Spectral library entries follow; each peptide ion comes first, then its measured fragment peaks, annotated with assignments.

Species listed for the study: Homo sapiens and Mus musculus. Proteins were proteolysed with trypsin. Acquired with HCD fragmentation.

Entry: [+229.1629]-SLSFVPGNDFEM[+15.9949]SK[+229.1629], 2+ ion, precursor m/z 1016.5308
moz: 173.149 y: 5
moz: 175.118 y: 8
moz: 175.156 y: 4
moz: 176.159 y: 5
moz: 188.159 y: 10
moz: 230.170 y: 87 id: tag ion
moz: 269.124 y: 6 id: int. PGN
moz: 273.212 y: 6
moz: 287.191 y: 11
moz: 289.207 y: 16 id: a1
moz: 317.202 y: 39 id: b1
moz: 376.275 y: 33 id: y1
moz: 384.151 y: 11 id: int. PGND
moz: 402.291 y: 16 id: a2
moz: 422.260 y: 14
moz: 430.286 y: 35 id: b2
moz: 450.255 y: 23
moz: 463.308 y: 24 id: y2
moz: 471.275 y: 5
moz: 489.322 y: 9 id: a3
moz: 499.308 y: 15 id: b3-H2O
moz: 517.318 y: 74 id: b3
moz: 535.343 y: 6
moz: 546.344 y: 28 id: y3-CH4SO
moz: 563.339 y: 13
moz: 618.381 y: 8
moz: 636.391 y: 38 id: a4
moz: 646.375 y: 27 id: b4-H2O
moz: 660.261 y: 6 id: int. PGNDFE
moz: 664.257 y: 5
moz: 664.386 y: 100 id: b4
moz: 675.385 y: 12 id: y4-CH4SO
moz: 676.403 y: 7
moz: 677.422 y: 4
moz: 733.444 y: 6
moz: 735.458 y: 28 id: a5
moz: 763.454 y: 66 id: b5
moz: 822.454 y: 22 id: y5-CH4SO
moz: 937.490 y: 7
moz: 942.011 y: 9
moz: 955.531 y: 5
moz: 976.017 y: 8
moz: 984.527 y: 4 id: prec-CH4SO^2
moz: 985.026 y: 72
moz: 1049.475 y: 7
moz: 1051.505 y: 7
moz: 1052.524 y: 6
moz: 1108.540 y: 7 id: y8-CH4SO
moz: 1109.553 y: 7 id: y8-CH4SO isotope
moz: 1136.577 y: 6
moz: 1146.600 y: 5 id: b9
moz: 1188.588 y: 7
moz: 1205.597 y: 60 id: y9-CH4SO
moz: 1206.601 y: 86 id: y9-CH4SO isotope
moz: 1269.599 y: 7 id: y9
moz: 1270.597 y: 15
moz: 1304.666 y: 5 id: y10-CH4SO
moz: 1305.670 y: 10
moz: 1356.661 y: 8
moz: 1470.749 y: 7
moz: 1539.767 y: 4
moz: 1811.917 y: 6
moz: 1874.966 y: 4
moz: 1875.928 y: 6
Probability: 99%

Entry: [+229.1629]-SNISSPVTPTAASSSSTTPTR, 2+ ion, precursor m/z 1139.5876
moz: 111.826 y: 6
moz: 132.082 y: 6
moz: 175.119 y: 16 id: y1
moz: 175.156 y: 7
moz: 178.296 y: 12
moz: 230.170 y: 65 id: tag ion
moz: 289.207 y: 16 id: a1
moz: 317.201 y: 31 id: b1
moz: 356.192 y: 18 id: y3-NH3
moz: 373.216 y: 12 id: y3
moz: 387.182 y: 8
moz: 403.250 y: 20 id: a2
moz: 431.245 y: 100 id: b2
moz: 474.265 y: 17 id: y4
moz: 504.294 y: 10
moz: 516.332 y: 65 id: a3
moz: 532.289 y: 14
moz: 533.296 y: 19
moz: 544.328 y: 60 id: b3
moz: 603.375 y: 14
moz: 613.347 y: 15 id: b4-H2O
moz: 631.360 y: 72 id: b4
moz: 645.369 y: 17
moz: 646.387 y: 12
moz: 690.395 y: 26 id: a5
moz: 700.380 y: 26 id: b5-H2O
moz: 718.391 y: 82 id: b5
moz: 748.950 y: 8
moz: 774.437 y: 22
moz: 861.469 y: 17
moz: 880.438 y: 12
moz: 886.515 y: 19 id: a7
moz: 914.509 y: 39 id: b7
moz: 929.442 y: 9
moz: 939.539 y: 13
moz: 946.553 y: 13
moz: 971.539 y: 13
moz: 994.483 y: 14 id: y10
moz: 997.556 y: 12 id: b8-H2O
moz: 1015.559 y: 38 id: b8
moz: 1075.588 y: 52
moz: 1117.565 y: 17
moz: 1130.568 y: 14 id: prec-H2O^2
moz: 1245.608 y: 9 id: y13-H2O
moz: 1263.612 y: 80 id: y13
moz: 1320.633 y: 13
moz: 1364.663 y: 27 id: y14
moz: 1463.728 y: 9 id: y15
moz: 1516.727 y: 14
moz: 1560.771 y: 68 id: y16
moz: 1561.802 y: 21
moz: 1647.810 y: 29 id: y17
moz: 1648.865 y: 11
moz: 1690.812 y: 14
moz: 1734.842 y: 42 id: y18
Probability: 99%